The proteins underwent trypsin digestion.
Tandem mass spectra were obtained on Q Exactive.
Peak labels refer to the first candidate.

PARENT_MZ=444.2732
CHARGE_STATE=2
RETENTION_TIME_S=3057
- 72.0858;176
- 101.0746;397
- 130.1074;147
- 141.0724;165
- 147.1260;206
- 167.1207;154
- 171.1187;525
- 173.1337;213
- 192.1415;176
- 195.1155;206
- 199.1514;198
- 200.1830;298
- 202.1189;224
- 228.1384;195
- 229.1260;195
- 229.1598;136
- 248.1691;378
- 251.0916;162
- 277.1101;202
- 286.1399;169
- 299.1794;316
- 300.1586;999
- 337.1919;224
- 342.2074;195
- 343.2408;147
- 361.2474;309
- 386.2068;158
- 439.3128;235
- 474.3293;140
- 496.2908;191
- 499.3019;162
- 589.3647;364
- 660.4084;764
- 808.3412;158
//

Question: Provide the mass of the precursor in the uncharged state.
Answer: From (m/z − 1.00728) × 2 we get 886.532 Da.

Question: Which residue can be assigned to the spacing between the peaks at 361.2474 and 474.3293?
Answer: The gap amounts to 113.0819; the matching residue is leucine or isoleucine (L/I) at residue mass 113.0841.

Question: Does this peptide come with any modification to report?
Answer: Modifications to report: none.

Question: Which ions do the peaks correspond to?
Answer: 248.1691 = y2 +TK, 361.2474 = y3 +I, 474.3293 = y4 +L, 589.3647 = y5 +D, 660.4084 = y6 +A, 228.1384 = b3 +GAV, 299.1794 = b4 +A, 343.2408 = y3-H2O, 229.1598 = y4-NH3^2+, 101.0746 = a2, 286.1399 = int VAD, 300.1586 = int ADL, 342.2074 = int DLI

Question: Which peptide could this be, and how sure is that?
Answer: GAVADLITK
How sure: near certain